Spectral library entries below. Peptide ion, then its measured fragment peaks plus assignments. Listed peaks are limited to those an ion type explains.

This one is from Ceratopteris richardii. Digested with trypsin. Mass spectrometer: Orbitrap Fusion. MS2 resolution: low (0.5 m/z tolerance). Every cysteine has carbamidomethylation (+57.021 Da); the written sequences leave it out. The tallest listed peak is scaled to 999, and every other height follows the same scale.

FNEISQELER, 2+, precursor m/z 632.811
```text
623.90, 999 (parent-H2O 2+)
504.20, 858 (b4)
761.28, 801 (y6)
1003.41, 310 (y8)
874.43, 296 (y7)
762.19, 246 (y6 isotope)
391.22, 221 (b3)
674.34, 136 (y5)
262.06, 132 (b2)
1004.39, 122 (y8 isotope)
304.17, 106 (y2)
875.47, 97 (y7 isotope)
546.20, 94 (y4)
417.24, 89 (y3)
591.41, 80 (b5)
502.36, 71 (y8 2+)
961.42, 67 (b8)
476.19, 67 (a4)
```
Conf.: 0.99

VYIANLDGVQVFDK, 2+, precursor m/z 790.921
```text
907.43, 999 (y8)
1205.57, 616 (y11)
1134.52, 611 (y10)
659.96, 463 (y12 2+)
636.33, 455 (y5)
908.41, 455 (y8 isotope)
657.32, 361 (b6-NH3)
1020.49, 360 (y9)
1206.56, 336 (y11 isotope)
1135.51, 312 (y10 isotope)
544.29, 290 (b5-NH3)
1319.65, 282 (b12)
1318.63, 281 (y12)
1172.57, 278 (b11)
508.29, 260 (y4)
674.34, 250 (b6)
409.29, 236 (y3)
945.51, 214 (b9)
1021.44, 199 (y9 isotope)
1073.46, 166 (b10)
928.40, 159 (b9-NH3)
263.16, 153 (b2)
637.39, 147 (y5 isotope)
1173.52, 129 (b11 isotope)
946.46, 127 (b9 isotope)
376.25, 126 (b3)
735.23, 126 (y6)
561.33, 117 (b5)
658.37, 116 (b6-NH3 isotope)
447.26, 112 (b4)
1155.53, 88 (b11-NH3)
1320.69, 86 (b12 isotope)
771.32, 85 (b7-H2O)
741.59, 83 (y13 2+)
```
Conf.: 0.99

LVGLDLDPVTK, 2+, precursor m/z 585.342
```text
957.49, 999 (y9)
787.35, 468 (y7)
958.44, 448 (y9 isotope)
559.29, 178 (y5)
672.33, 154 (y6)
788.35, 149 (y7 isotope)
444.24, 141 (y4)
355.33, 122 (a4)
498.22, 115 (b5)
528.89, 114 (y10 2+)
213.23, 110 (b2)
726.41, 101 (b7)
185.18, 99 (a2)
383.32, 95 (b4)
270.24, 65 (b3)
900.40, 61 (y8)
611.32, 60 (b6)
445.24, 55 (y4 isotope)
673.40, 54 (y6 isotope)
560.22, 41 (y5 isotope)
```
Conf.: 0.99

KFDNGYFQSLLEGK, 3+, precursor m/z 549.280
```text
722.33, 999 (b12 2+)
500.91, 523 (b8 2+)
446.32, 405 (y4)
646.31, 342 (y6)
461.35, 294 (y8 2+)
725.31, 255 (b6)
436.75, 181 (b7 2+)
657.41, 173 (b11 2+)
559.43, 171 (y5)
774.39, 152 (y7)
872.36, 138 (b7)
647.29, 131 (y6 isotope)
```
Conf.: 0.99

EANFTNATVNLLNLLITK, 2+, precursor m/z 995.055
```text
1041.57, 999 (y9)
1241.73, 987 (y11)
1140.64, 558 (y10)
1242.79, 474 (y11 isotope)
1312.68, 464 (y12)
1042.65, 405 (y9 isotope)
701.51, 368 (y6)
1426.75, 348 (y13)
1527.81, 318 (y14)
677.22, 303 (b6)
1427.81, 300 (y13 isotope)
1141.68, 260 (y10 isotope)
1288.54, 247 (b12)
814.44, 242 (y7)
1528.90, 237 (y14 isotope)
1313.73, 220 (y12 isotope)
730.35, 214 (b7-H2O)
748.31, 181 (b7)
930.39, 181 (b9-H2O)
831.39, 176 (b8-H2O)
361.15, 159 (y3)
714.30, 158 (y13 2+)
1175.62, 141 (b11)
474.21, 138 (y4)
1628.70, 131 (b15)
815.62, 129 (y7 isotope)
1157.52, 126 (b11-H2O)
731.36, 123 (b7-H2O isotope)
659.30, 122 (b6-H2O)
1497.70, 120 (b14-H2O)
849.33, 113 (b8)
948.35, 111 (b9)
1741.88, 100 (b16)
1629.73, 92 (b15 isotope)
1515.84, 90 (b14)
```
Conf.: 0.99